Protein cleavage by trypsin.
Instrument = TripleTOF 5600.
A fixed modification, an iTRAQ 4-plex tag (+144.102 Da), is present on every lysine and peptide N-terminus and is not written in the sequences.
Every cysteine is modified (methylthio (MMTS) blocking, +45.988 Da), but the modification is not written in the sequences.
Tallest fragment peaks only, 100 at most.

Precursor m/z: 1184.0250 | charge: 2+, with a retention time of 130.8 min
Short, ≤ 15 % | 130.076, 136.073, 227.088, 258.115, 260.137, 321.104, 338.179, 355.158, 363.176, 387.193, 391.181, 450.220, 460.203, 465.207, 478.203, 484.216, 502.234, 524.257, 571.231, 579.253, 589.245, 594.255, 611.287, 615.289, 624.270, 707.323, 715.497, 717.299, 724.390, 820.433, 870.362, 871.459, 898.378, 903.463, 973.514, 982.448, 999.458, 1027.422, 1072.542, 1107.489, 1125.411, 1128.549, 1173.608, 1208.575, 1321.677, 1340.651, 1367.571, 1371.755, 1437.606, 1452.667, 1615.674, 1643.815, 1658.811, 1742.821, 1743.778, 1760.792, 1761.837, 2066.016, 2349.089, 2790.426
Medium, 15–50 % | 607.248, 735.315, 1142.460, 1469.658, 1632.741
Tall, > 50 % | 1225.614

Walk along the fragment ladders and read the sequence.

The precursor, m/z 1184.0250 with charge state 2+, has neutral mass 2366.035 Da.

y series from the C-terminal end, starting value H2O + H+ (19.018):
y2 338.179: +319.161 = possibly R + Y (order not shown)
y3 524.257: +186.078 = W
y4 611.287: +87.030 = S
y5 724.390: +113.103 = L/I
y6 871.459: +147.069 = F
y8 1128.549: +257.090 = possibly E + Q (order not shown)
y9 1225.614: +97.065 = P
y10 1340.651: +115.037 = D
y12 1632.741: +292.090 = possibly E + Y (order not shown)
y13 1760.792: +128.051 = Q
Remainder from the last y ion to MH+: 606.25 = unidentified residues

b ladder (N-terminus first), start = proton (1.007):
b1 260.137: +259.130 = D with the terminal +144.10
b2 391.181: +131.044 = M
b3 478.203: +87.022 = S
b4 607.248: +129.045 = E
b5 735.315: +128.067 = Q
b6 898.378: +163.063 = Y
b7 1027.422: +129.044 = E
b8 1142.460: +115.038 = D

Result: DMSEQYEDP(257.090 Da)FLSW(319.161 Da), incomplete where a mass is shown. L = Leu or Ile.

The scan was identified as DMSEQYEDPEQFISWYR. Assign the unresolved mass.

EQ accounts for the 257.090 gap (calc. 257.101).
YR accounts for the 319.161 gap (calc. 319.164).
Its calculated mass is 2366.028 Da, and the precursor gives 2366.035.

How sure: 0.99
Assignments:
ion	m/z
immonium Y	136.073
b1+	260.137
y2+	338.179
a2+	363.176
b2+	391.181
a3+	450.220
b3-H2O+	460.203
b3+	478.203
int(PEQF)	502.234
y3+	524.257
b4-H2O+	589.245
y4-NH3+	594.255
b4+	607.248
y4+	611.287
a5+	707.323
b5-H2O+	717.299
y5+	724.390
b5+	735.315
y6+	871.459
b6+	898.378
b7+	1027.422
b8-NH3+	1125.411
y8+	1128.549
b8+	1142.460
y9-NH3+	1208.575
y9+	1225.614
y10+	1340.651
y11-NH3+	1452.667
y11+	1469.658
y12-NH3+	1615.674
y12+	1632.741
y13-NH3+	1743.778
y13+	1760.792